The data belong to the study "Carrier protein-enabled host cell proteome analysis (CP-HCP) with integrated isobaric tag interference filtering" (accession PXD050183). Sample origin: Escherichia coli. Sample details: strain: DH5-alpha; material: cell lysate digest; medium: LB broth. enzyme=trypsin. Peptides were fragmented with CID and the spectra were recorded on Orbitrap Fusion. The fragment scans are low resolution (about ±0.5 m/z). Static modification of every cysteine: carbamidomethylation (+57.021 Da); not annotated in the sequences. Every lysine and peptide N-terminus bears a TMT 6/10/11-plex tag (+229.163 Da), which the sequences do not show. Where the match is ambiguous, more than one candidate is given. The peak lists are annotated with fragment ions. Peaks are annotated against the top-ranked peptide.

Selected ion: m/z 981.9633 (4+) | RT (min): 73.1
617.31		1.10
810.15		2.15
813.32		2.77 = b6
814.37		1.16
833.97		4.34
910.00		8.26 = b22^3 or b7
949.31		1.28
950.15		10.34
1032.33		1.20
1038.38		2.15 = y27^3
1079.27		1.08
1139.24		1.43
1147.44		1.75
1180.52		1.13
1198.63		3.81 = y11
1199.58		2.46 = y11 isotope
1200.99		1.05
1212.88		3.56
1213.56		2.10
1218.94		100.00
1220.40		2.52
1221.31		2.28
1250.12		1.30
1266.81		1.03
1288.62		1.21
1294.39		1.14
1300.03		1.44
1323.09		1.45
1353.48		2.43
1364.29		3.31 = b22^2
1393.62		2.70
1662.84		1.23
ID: TPEGQAPEEIIMDQHEEIEAVEPEASAEQVDPR, carrying a sodium ion in place of a proton (+21.982 Da) at an undetermined site
Probability: 40%
Other possibilities: something else (60%)
Precursor neutral mass: 3923.824 Da